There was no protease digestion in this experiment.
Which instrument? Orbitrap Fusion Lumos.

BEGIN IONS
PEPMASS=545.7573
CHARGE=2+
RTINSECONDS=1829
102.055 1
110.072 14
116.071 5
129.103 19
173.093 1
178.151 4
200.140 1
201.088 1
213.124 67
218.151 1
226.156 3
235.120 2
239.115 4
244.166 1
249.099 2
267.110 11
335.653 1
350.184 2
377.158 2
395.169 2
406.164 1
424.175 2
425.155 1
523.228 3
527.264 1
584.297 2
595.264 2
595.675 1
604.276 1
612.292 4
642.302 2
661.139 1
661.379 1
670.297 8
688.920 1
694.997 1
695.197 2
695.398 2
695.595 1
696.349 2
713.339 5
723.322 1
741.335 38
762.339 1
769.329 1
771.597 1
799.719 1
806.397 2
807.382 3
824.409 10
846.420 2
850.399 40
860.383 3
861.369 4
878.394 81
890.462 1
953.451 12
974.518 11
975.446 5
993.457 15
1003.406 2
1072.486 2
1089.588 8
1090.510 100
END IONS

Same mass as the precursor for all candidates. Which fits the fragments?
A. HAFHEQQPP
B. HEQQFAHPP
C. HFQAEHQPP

Candidate B.

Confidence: 99%
Assignments:
116.071: y1
213.124: y2
350.184: y3
696.349: y6
824.409: y7
953.451: y8
267.110: b2
395.169: b3
523.228: b4
670.297: b5
335.653: b5 2+
741.335: b6
878.394: b7
975.446: b8
807.382: y7-NH3
249.099: b2-H2O
377.158: b3-H2O
723.322: b6-H2O
860.383: b7-H2O
861.369: b7-NH3
239.115: a2
642.302: a5
713.339: a6
850.399: a7
1090.510: p
235.120: internal HP
102.055: immonium E
110.072: immonium H